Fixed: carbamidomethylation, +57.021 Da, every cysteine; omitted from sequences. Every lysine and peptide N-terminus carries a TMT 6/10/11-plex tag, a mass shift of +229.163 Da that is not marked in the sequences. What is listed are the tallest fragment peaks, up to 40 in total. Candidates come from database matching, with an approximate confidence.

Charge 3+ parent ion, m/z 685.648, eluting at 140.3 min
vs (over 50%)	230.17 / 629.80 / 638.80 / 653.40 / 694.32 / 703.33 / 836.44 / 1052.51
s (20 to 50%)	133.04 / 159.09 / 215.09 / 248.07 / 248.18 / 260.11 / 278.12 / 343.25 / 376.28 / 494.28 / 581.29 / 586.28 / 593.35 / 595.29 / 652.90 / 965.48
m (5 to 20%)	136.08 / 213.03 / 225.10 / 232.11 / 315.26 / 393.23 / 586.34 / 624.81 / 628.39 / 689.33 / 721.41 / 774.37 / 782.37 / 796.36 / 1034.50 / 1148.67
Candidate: YTVQDESHSEWVSCV (0.99)
Explained intensity: 68%
From protein: Small ribosomal subunit protein RACK1 (RACK1, P63244)
Protein positions: 140-154
Organism: Homo sapiens
Neutral mass: 2053.922 Da
Residues whose order the peaks leave open: V12-S13, C14-V15
Identified fragments:
133.04	immonium C(cam)
136.08	immonium Y
159.09	immonium W
225.10	int(SH)
230.17	whole tag
248.07	int(SC)
260.11	y2-H2O
278.12	y2
393.23	b1
494.28	b2
586.28	b8-H2O 2+
593.35	b3
595.29	b8 2+
629.80	b9-H2O 2+
638.80	b9 2+
694.32	b10-H2O 2+
703.33	b10 2+
721.41	b4
796.36	b11 2+
836.44	b5
965.48	b6
1034.50	b7-H2O
1052.51	b7

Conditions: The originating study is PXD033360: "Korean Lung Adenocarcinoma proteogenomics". Sampled organism(s): Homo sapiens. Sample details: material: lung tissue; clinical group: never-smoker lung adenocarcinoma without EGFR or ALK alteration; extract: tryptic peptides, high-pH reversed-phase fraction, global proteome; fraction: 10. Enzyme: trypsin. Fragmentation: HCD; instrument: Q Exactive.